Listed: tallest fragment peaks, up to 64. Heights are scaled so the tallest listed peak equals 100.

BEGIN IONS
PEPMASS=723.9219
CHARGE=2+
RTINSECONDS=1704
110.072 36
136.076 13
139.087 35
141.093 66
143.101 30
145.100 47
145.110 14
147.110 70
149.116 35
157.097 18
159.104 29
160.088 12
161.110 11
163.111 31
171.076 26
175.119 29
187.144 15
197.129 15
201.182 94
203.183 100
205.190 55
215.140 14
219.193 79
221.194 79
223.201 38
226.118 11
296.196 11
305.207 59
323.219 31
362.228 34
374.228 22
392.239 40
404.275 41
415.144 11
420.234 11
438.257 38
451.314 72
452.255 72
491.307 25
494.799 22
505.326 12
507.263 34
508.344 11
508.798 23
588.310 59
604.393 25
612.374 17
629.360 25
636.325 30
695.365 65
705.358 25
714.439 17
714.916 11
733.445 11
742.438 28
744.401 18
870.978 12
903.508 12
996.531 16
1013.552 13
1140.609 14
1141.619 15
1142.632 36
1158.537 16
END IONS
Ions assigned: -
Best match: none found
Neutral mass: 1445.829 Da

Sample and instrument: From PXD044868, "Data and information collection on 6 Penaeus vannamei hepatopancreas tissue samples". The sample was prepared from Penaeus vannamei. Sample details: material: hepatopancreas; treatment: white spot syndrome virus infection; time: 12 h post infection. Digestion protease: trypsin. Run on Q Exactive HF.